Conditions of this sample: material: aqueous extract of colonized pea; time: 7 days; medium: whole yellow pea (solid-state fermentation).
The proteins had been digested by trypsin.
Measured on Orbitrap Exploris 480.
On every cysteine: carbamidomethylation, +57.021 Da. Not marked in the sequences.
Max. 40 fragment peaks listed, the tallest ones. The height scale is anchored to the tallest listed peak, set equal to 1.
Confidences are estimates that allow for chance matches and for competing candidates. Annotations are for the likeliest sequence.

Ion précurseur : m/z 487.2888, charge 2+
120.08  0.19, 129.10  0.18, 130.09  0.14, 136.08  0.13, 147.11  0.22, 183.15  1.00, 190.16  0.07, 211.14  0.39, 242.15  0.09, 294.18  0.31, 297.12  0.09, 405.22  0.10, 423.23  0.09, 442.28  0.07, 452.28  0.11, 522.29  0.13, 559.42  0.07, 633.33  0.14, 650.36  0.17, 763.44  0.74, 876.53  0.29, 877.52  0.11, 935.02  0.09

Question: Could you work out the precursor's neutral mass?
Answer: Take the m/z, subtract 1.00728, multiply what remains by 2, and you get 972.563 Da.

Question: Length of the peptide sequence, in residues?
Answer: Number of residues: 8.

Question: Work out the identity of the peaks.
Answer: 147.11: y(1)+ +K, 294.18: y(2)+ +F, 423.23: y(3)+ +E, 522.29: y(4)+ +V, 650.36: y(5)+ +Q, 763.44: y(6)+ +I, 876.53: y(7)+ +I, 211.14: b(2)+ +PI, 452.28: b(4)+ +IQ, 129.10: y(1)-H2O+, 130.09: y(1)-NH3+, 405.22: y(3)-H2O+, 633.33: y(5)-NH3+, 183.15: a(2)+, 120.08: imm. F

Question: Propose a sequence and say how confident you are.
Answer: PIIQVEFK
Posterior probability: 99%
Could also be: n/a

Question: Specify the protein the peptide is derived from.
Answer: Endoplasmic reticulum chaperone BIP (AO090012000995, Q2UBH7, Aspergillus oryzae), residues 99 to 106.

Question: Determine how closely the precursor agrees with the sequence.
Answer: theoretical_mz=487.2895; error=-1.4 ppm.

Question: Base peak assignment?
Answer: What appears at m/z 183.15 is a(2)+, namely the first 2 residues (PI), charge 1+, minus CO.